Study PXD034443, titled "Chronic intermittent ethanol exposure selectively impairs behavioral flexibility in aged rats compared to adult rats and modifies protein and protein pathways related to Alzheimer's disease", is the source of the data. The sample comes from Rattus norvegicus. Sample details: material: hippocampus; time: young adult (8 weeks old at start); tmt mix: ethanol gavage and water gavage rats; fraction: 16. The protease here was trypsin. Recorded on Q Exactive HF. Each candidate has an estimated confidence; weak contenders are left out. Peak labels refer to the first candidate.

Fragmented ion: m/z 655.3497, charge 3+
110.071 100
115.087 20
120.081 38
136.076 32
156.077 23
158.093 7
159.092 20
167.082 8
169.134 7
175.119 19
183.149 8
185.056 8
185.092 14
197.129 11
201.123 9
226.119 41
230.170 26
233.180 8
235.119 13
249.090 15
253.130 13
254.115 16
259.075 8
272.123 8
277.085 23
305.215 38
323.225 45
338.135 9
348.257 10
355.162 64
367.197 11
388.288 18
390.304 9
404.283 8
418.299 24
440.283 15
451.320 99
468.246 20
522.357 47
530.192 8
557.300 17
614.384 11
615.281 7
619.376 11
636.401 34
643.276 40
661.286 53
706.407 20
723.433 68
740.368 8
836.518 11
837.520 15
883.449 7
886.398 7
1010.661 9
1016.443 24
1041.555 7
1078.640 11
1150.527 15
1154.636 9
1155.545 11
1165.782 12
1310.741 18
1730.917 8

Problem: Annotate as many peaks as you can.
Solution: 451.320 = y1, 723.433 = y4, 355.162 = internal PQE, 661.286 = b6, 522.357 = y2, 643.276 = b6-H2O, 305.215 = intact tag, 636.401 = y3, 277.085 = b2, 468.246 = internal LPQE, 706.407 = y4-NH3, 254.115 = internal PSS-H2O, 249.090 = a2, 1078.640 = y7, 619.376 = y3-NH3, 836.518 = y5, 272.123 = internal PSS, 259.075 = b2-H2O, 530.192 = b5-H2O, 886.398 = b8

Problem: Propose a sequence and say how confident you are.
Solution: M[Oxidation]EPSSLPQEIISNAK[TMTpro] (very strong)

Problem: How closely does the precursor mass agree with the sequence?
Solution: Theory gives m/z 655.3492; the error is then +0.8 ppm.